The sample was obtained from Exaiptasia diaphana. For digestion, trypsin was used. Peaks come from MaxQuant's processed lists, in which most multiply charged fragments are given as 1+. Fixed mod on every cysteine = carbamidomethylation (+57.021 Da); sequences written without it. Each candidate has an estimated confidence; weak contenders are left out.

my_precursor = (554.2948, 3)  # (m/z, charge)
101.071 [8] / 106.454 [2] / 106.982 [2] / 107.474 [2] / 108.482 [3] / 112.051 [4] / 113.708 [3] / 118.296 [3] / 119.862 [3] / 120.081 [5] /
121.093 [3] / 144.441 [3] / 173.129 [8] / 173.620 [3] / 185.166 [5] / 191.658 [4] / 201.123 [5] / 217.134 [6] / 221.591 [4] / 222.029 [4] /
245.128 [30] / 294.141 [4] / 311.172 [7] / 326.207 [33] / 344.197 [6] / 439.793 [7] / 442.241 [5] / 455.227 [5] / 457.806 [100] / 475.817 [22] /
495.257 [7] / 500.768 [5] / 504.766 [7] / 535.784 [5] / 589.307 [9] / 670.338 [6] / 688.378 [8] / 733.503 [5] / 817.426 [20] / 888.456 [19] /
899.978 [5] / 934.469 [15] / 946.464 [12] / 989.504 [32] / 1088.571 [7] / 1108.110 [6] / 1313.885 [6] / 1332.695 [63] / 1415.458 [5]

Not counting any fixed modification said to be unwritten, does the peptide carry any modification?
Nope.

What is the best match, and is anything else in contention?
{"LSQPFVTAEVFTGHK": 0.99}

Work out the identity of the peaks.
101.071 = Q immonium; 120.081 = F immonium; 173.129 = a2; 201.123 = b2; 311.172 = b3-H2O; 344.197 = int(PFV); 442.241 = y4; 495.257 = y9++; 535.784 = y10-H2O++; 589.307 = y5; 688.378 = y6; 817.426 = y7; 888.456 = y8; 989.504 = y9; 1088.571 = y10; 1332.695 = y12

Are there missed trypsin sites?
No.

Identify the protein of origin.
ATP synthase subunit beta (A0A913WY50), residues 476 to 490.